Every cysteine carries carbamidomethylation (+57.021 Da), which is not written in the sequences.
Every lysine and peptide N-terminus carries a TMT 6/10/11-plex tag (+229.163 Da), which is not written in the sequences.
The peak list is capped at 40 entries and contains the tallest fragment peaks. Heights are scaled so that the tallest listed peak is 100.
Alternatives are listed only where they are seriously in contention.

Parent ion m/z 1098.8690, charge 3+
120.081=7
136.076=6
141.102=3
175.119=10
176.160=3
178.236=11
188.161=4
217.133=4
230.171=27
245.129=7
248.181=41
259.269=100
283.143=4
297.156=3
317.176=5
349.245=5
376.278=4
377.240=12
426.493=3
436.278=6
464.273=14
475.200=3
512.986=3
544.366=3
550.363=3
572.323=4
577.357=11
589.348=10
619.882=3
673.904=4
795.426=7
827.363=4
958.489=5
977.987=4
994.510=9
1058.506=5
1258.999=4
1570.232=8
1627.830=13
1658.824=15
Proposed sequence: FSLW(diox)YFRPQGDCPAQWYNQPFVAR
Estimated probability: 40%
Lower-ranked matches: another sequence or form (prob. 60%)
Precursor neutral mass: 3293.585 Da
Peak labels:
120.081=7 imm(F)
136.076=6 imm(Y)
141.102=3 ?
175.119=10 y1
176.160=3 ?
178.236=11 ?
188.161=4 ?
217.133=4 ?
230.171=27 intact tag
245.129=7 ?
248.181=41 ?
259.269=100 ?
283.143=4 int(PQG)
297.156=3 int(PAQ)
317.176=5 ?
349.245=5 a1
376.278=4 ?
377.240=12 b1
426.493=3 ?
436.278=6 a2
464.273=14 b2
475.200=3 ?
512.986=3 ?
544.366=3 ?
550.363=3 ?
572.323=4 y5-NH3
577.357=11 b3
589.348=10 y5
619.882=3 ?
673.904=4 ?
795.426=7 b4
827.363=4 ?
958.489=5 b5
977.987=4 ?
994.510=9 y8
1058.506=5 ?
1258.999=4 ?
1570.232=8 ?
1627.830=13 ?
1658.824=15 b11

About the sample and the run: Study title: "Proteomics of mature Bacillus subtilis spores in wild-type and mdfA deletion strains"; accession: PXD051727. Material from Bacillus subtilis PY79 was analysed. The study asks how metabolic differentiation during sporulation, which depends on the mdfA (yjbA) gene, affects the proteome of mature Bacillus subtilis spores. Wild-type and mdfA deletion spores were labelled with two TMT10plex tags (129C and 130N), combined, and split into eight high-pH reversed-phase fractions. Experimental condition: strain: PY79; material: mature spores; extract: high pH reversed-phase peptide fraction; fraction: 8. The proteins had been digested by trypsin. Analysis was carried out on Orbitrap Fusion.